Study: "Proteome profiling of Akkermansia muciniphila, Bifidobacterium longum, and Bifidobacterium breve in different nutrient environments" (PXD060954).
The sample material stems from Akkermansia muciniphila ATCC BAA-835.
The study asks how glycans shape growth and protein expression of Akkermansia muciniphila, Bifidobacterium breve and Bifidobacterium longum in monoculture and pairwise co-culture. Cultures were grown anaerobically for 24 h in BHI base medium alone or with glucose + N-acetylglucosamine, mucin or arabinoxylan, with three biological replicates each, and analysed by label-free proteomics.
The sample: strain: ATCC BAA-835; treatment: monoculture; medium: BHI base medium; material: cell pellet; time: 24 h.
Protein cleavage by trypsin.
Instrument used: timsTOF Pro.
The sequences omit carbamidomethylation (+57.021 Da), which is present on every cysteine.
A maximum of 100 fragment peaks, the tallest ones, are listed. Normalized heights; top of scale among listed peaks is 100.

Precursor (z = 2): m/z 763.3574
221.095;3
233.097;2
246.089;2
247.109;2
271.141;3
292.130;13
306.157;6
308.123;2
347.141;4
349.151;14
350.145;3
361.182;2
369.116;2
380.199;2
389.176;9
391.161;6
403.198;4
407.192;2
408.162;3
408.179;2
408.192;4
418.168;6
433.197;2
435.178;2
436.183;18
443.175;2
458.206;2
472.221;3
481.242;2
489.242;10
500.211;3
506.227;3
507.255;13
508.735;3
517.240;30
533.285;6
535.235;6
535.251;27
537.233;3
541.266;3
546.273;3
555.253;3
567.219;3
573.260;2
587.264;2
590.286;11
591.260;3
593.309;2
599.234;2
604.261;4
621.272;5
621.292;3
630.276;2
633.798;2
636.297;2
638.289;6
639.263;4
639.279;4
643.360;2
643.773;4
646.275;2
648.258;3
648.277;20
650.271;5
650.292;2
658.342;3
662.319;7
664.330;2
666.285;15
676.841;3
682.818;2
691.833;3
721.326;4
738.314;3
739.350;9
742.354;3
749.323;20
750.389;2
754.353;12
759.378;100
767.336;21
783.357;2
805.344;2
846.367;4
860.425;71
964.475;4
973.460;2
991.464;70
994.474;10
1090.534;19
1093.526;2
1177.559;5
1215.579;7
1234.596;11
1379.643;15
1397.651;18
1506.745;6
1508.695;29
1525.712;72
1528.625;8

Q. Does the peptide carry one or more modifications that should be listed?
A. None.

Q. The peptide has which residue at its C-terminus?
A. It is arginine (R).

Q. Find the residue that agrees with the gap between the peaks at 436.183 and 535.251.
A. It works out to 99.068, which fits valine (V) (residue mass 99.068).

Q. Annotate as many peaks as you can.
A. 306.16 [y2] | 533.29 [y4] | 662.32 [y5] | 759.38 [y6] | 860.43 [y7] | 991.46 [y8] | 1090.53 [y9] | 1177.56 [y10] | 1234.60 [y11] | 1397.65 [y12] | 292.13 [b3] | 349.15 [b4] | 436.18 [b5] | 535.25 [b6] | 666.29 [b7] | 767.34 [b8] | 742.35 [y6-NH3] | 973.46 [y8-H2O] | 1379.64 [y12-H2O] | 418.17 [b5-H2O] | 517.24 [b6-H2O] | 648.28 [b7-H2O] | 749.32 [b8-H2O] | 846.37 [b9-H2O] | 507.26 [a6] | 754.35 [prec-H2O²⁺] | 1525.71 [prec] | 308.12 [internal YGS] | 407.19 [internal YGSV]

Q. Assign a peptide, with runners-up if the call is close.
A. GAYGSVMTPEQVMR
Assignment confidence: very high, 99%

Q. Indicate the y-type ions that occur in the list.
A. y2, y4, y5, y6, y7, y8, y9, y10, y11 and y12.

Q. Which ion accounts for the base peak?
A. The peak at m/z 759.378 is the ion y6, which here means the last 6 residues (PEQVMR), charge 1+.

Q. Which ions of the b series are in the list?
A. b3, b4, b5, b6, b7 and b8.